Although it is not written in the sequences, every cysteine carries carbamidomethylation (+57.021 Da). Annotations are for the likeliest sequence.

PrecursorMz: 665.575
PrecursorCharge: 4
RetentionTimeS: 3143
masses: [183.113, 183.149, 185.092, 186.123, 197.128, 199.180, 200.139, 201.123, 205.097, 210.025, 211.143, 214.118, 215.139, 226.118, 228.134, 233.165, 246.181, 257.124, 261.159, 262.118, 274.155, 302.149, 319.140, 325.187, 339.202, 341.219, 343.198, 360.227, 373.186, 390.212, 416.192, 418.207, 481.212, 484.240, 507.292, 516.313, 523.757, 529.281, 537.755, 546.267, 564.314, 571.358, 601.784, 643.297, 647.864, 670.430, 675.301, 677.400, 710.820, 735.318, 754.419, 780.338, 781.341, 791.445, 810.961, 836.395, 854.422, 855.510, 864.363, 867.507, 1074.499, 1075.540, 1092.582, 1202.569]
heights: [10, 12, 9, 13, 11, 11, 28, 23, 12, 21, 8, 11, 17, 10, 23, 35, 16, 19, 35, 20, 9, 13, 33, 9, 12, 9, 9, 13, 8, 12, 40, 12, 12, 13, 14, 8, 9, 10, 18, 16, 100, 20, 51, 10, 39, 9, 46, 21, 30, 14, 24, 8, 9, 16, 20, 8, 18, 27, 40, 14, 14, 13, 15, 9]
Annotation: 246.181 -> y2 +VK; 360.227 -> y3 +N; 507.292 -> y4 +F; 564.314 -> y5 +G; 677.400 -> y6 +I; 339.202 -> y6^2+; 791.445 -> y7 +N; 1092.582 -> y10 +PGF; 201.123 -> b2 +SI; 735.318 -> b6; 864.363 -> b7 +E; 481.212 -> b8^2+ +P; 1074.499 -> b9 +L; 537.755 -> b9^2+; 1202.569 -> b10 +Q; 601.784 -> b10^2+; 675.301 -> b11^2+ +M(+15.99); 710.820 -> b12^2+ +A; 343.198 -> y3-NH3; 183.113 -> b2-H2O; 183.149 -> internal PL-CO; 186.123 -> internal NV-CO; 200.139 -> internal NI-CO; 205.097 -> internal GF; 211.143 -> internal PL; 214.118 -> internal NV; 228.134 -> internal NI; 262.118 -> internal FN; 302.149 -> internal FPG; 319.140 -> internal GFN; 373.186 -> internal AFPG; 416.192 -> internal PGFN; 418.207 -> internal GFNV
Ranked matches:
- SIEMHHEPLQM(+15.99)AFPGFNIGFNVK (prob. 99%)
Molecular formula: C121H179N31O33S2; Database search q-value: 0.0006; Precursor neutral mass: 2658.271 Da; Order taken from the database: S1-I2, E3-H6, P14-F16, V22-K23

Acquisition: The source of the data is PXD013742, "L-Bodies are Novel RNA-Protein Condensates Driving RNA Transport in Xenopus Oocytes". Origin (species): Xenopus laevis. The sample: material: oocyte lysate, cross-linked, size-exclusion void-volume fractions; time: stage II oocyte. Protease for the digest: trypsin. Instrument of acquisition: Q Exactive.